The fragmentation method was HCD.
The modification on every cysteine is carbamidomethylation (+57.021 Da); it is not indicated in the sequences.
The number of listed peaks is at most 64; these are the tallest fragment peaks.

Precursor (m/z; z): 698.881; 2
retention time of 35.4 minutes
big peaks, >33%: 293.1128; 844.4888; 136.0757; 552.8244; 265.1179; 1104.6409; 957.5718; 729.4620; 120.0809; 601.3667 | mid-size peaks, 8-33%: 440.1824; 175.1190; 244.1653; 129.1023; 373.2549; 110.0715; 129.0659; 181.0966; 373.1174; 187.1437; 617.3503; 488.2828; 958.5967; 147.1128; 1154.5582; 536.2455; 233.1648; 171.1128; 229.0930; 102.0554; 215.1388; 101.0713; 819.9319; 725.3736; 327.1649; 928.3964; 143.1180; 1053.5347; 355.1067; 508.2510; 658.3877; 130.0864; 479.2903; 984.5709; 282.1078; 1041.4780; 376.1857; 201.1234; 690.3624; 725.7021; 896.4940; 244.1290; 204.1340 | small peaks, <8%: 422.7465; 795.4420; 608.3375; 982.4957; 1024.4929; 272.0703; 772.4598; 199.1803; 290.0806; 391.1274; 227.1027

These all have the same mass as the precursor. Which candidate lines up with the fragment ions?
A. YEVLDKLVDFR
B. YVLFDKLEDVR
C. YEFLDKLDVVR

C, namely YEFLDKLDVVR.

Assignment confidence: 0.99
What each peak is:
293.1128,b2
844.4888,y7
136.0757,imm(Y)
552.8244,y9++
265.1179,a2
1104.6409,y9
957.5718,y8
729.4620,y6
120.0809,imm(F)
601.3667,y5
440.1824,b3
175.1190,y1
373.2549,y3
617.3503,y10++
488.2828,y4
102.0554,imm(E)
479.2903,y8++
376.1857,internal-FLD
690.3624,precursor-NH3++
244.1290,internal-DK
422.7465,y7++
608.3375,y10-H2O++
1024.4929,b8